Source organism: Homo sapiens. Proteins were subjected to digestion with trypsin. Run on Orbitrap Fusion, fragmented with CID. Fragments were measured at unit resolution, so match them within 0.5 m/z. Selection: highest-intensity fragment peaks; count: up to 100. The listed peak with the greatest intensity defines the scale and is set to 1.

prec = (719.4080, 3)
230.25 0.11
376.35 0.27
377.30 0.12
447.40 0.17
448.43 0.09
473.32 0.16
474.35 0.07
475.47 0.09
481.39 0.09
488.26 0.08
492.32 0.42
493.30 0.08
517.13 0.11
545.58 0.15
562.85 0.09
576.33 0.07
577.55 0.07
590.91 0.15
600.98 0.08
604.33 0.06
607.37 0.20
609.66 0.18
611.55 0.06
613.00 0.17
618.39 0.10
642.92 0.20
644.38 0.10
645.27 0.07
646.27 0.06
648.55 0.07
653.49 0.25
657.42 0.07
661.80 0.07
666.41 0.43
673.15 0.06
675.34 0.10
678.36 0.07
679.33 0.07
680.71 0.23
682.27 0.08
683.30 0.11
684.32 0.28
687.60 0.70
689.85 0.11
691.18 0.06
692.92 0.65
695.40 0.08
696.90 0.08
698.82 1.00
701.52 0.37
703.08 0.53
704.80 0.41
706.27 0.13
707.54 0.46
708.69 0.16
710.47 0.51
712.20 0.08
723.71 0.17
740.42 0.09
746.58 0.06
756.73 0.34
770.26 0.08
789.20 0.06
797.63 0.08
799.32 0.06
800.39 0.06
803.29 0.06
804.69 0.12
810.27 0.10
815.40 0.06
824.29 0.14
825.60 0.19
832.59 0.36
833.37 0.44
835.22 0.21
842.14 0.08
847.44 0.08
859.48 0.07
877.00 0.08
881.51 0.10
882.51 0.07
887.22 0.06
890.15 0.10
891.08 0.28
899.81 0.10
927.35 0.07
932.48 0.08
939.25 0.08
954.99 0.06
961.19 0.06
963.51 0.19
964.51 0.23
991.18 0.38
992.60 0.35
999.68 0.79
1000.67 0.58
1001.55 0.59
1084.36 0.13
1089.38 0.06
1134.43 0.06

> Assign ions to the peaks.
376.35: y1, 847.44: y3, 481.39: y4++, 517.13: y5++, 545.58: y6++, 609.66: y7++, 666.41: y8++, 804.69: y10++, 833.37: y11++, 492.32: b2, 825.60: b5, 562.85: b8++, 684.32: a4, 493.30: b2 iso1

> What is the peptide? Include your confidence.
(tmt)-FDGYLNQGANNK(tmt)K(tmt) (0.99)

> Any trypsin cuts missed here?
1 skipped, after K12.

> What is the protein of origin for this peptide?
Long-chain fatty acid transport protein 4 (SLC27A4, Q6P1M0), residues 460 to 472.